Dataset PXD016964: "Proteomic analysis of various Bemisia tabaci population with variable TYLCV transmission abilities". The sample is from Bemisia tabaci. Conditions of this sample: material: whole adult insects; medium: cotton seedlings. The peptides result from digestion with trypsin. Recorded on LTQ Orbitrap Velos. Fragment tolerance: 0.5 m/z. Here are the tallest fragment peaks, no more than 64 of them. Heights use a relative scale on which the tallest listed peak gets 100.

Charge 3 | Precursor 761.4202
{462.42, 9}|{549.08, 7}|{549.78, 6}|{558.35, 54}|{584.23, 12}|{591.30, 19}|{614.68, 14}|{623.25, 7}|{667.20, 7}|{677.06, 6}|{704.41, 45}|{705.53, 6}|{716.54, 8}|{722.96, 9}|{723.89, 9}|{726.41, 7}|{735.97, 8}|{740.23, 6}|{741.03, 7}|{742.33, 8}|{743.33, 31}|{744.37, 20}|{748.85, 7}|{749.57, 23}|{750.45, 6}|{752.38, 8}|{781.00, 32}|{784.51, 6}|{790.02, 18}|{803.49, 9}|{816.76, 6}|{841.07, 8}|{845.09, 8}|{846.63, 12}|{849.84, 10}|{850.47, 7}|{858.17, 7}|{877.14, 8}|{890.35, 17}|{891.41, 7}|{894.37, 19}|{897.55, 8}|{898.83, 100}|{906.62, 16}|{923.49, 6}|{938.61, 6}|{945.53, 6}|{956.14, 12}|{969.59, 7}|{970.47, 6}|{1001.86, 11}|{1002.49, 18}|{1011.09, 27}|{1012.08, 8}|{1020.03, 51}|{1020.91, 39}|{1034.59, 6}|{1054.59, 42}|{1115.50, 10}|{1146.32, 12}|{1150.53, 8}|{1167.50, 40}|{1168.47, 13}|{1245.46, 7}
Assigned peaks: 462.42: y_4; 591.30: y_5 +E; 704.41: y_6 +L; 803.49: y_7 +V; 890.35: y_8 +S; 1115.50: y_10 +PQ; 558.35: y_10²⁺; 614.68: y_11²⁺ +L; 735.97: y_13²⁺ +LE; 849.84: y_15²⁺ +NN; 906.62: y_16²⁺ +I; 956.14: y_17²⁺ +V; 1167.50: b_11; 790.02: b_15²⁺; 846.63: b_16²⁺ +L; 1011.09: b_19²⁺ +ESI; 841.07: y_15-H2O²⁺; 1150.53: b_11-NH3; 781.00: b_15-H2O²⁺; 945.53: b_18-H2O²⁺; 584.23: b_6 or b_11²⁺; 897.55: y_16-H2O²⁺ or a_9; 1054.59: b_10 or b_20²⁺; 705.53: y_6 13C; 891.41: y_8 13C; 1168.47: b_11 13C
Putative peptide: SGNIVINNLELPQSVLESISR (prob. 0.99)
Mass error: +4.8 ppm | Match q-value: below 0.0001 | Protein's organism: Bemisia tabaci | Neutral mass: 2281.239 Da | Order not shown by the fragments: S1-I4, L9-E10, P12-Q13, S18-I19, S20-R21